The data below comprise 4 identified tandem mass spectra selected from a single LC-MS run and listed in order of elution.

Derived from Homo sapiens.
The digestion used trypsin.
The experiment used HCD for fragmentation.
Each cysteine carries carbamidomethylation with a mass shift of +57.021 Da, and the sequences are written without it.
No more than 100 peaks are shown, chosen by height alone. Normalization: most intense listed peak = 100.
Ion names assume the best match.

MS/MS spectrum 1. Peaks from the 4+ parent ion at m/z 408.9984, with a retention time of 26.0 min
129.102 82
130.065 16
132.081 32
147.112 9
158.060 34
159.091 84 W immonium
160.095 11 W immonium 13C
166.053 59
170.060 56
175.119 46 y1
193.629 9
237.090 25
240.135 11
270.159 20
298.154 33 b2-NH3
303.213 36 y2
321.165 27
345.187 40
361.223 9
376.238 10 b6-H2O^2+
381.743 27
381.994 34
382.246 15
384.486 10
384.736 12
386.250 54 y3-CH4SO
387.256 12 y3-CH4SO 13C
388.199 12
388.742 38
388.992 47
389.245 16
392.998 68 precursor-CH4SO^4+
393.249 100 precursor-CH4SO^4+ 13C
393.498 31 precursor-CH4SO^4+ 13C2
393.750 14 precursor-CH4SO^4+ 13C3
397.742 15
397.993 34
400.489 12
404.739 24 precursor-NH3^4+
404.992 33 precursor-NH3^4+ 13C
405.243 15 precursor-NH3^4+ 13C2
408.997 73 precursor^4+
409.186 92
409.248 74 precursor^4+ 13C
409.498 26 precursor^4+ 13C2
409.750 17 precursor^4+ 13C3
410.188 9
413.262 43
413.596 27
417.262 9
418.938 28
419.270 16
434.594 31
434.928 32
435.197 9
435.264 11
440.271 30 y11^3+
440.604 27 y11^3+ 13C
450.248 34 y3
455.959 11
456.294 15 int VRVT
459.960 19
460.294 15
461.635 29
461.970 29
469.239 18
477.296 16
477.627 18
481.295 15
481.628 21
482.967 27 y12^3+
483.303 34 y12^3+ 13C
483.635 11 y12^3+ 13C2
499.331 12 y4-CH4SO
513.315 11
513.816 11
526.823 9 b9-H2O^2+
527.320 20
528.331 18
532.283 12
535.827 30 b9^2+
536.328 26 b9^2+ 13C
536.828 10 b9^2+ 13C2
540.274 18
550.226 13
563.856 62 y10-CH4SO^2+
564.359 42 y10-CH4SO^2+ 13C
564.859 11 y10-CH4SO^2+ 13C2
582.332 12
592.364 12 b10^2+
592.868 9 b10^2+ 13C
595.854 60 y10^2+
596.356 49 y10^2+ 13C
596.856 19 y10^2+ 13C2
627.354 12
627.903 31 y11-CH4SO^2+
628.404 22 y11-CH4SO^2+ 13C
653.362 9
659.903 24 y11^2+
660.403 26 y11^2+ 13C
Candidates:
* WKKAVRVTTLM(+15.99)KR, confident, 99%
Precursor error: -0.8 ppm
Intensity explained: 51%

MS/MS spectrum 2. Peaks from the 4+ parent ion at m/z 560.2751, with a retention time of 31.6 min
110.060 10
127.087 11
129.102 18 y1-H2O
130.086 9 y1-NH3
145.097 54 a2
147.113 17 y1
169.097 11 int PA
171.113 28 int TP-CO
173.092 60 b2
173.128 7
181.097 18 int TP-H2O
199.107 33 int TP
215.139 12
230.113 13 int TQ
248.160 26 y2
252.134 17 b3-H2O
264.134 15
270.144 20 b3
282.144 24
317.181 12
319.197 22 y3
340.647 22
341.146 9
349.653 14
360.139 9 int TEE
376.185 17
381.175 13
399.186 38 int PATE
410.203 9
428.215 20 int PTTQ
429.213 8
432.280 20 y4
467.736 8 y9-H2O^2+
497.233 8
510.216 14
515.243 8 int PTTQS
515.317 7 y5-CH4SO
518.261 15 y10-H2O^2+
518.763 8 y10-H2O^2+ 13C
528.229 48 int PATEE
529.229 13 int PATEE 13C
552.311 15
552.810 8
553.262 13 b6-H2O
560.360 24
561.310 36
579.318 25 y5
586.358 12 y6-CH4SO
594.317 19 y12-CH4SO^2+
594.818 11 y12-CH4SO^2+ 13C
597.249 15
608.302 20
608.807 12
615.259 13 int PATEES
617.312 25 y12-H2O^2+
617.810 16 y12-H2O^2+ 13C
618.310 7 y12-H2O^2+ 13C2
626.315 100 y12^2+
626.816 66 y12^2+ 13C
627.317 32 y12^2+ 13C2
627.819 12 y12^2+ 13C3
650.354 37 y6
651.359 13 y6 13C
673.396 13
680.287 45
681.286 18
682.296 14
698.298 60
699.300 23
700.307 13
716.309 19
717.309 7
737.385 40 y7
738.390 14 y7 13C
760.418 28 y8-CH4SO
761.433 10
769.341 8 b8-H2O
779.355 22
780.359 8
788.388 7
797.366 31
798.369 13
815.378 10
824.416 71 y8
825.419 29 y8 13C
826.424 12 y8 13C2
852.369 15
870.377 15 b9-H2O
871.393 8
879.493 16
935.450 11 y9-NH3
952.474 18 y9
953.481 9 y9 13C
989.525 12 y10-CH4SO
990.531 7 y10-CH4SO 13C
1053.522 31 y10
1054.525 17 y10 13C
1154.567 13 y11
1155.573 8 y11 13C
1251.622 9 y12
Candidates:
* ATPATEESTVPTTQSSAM(+15.99)LATK, confident, 99%
Precursor error: -0.9 ppm
Intensity explained: 65%

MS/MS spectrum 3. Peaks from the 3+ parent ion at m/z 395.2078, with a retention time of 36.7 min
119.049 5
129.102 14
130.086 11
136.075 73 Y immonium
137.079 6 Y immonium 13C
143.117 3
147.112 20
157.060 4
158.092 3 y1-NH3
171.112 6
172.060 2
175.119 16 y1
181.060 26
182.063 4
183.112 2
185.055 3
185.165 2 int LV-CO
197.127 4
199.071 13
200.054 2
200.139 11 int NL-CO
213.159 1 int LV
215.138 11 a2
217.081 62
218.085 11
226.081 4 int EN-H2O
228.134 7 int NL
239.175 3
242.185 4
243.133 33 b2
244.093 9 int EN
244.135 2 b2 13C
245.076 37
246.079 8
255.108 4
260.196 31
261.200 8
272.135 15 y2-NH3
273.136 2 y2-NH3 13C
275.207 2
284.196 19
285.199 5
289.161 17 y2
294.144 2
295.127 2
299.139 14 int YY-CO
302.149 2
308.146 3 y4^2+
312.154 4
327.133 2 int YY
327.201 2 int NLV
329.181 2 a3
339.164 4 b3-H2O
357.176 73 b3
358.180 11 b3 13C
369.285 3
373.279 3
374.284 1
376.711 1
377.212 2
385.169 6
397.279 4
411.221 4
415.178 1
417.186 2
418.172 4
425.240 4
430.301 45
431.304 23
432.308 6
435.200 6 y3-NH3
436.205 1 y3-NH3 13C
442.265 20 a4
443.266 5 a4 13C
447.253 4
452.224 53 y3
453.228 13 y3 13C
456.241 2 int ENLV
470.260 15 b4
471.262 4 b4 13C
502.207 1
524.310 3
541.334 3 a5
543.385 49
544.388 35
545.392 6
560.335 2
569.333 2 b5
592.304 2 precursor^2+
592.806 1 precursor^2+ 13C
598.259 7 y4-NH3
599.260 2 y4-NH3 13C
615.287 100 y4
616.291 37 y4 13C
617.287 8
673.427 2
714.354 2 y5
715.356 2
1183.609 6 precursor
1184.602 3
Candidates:
* LENLVYYNR, confident, 99%
Precursor error: -1.5 ppm
Intensity explained: 52%

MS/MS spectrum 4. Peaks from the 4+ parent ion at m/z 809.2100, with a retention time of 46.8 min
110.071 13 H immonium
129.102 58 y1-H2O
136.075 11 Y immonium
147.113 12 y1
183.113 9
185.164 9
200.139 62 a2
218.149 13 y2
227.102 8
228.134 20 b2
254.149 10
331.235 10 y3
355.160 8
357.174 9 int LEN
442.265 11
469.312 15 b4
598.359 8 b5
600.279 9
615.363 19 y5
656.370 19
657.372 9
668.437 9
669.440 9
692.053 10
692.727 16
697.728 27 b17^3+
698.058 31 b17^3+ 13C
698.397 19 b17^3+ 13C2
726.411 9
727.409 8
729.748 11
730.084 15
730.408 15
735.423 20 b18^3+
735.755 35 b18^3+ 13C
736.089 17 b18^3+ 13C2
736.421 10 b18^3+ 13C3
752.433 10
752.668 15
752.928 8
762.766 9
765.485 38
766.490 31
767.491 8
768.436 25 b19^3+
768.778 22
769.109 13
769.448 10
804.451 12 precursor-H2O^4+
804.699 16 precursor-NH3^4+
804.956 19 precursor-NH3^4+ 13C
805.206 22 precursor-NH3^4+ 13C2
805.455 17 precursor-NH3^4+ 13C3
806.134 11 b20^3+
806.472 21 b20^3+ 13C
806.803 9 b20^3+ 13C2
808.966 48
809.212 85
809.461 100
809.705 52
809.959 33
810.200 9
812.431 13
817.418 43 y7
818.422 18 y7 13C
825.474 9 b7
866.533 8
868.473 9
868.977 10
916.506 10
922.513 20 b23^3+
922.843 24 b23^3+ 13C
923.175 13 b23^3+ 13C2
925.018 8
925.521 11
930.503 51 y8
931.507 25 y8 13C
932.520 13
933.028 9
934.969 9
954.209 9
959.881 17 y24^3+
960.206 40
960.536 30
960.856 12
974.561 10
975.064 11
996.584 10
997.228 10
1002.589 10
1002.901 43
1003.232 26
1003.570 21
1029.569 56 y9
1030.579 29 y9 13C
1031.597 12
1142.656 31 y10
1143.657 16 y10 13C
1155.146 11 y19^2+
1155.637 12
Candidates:
* NLKLENLVYYNRLKNSKIVISDFHLAK picked at isotope +1, probable, 90%
Intensity explained: 47%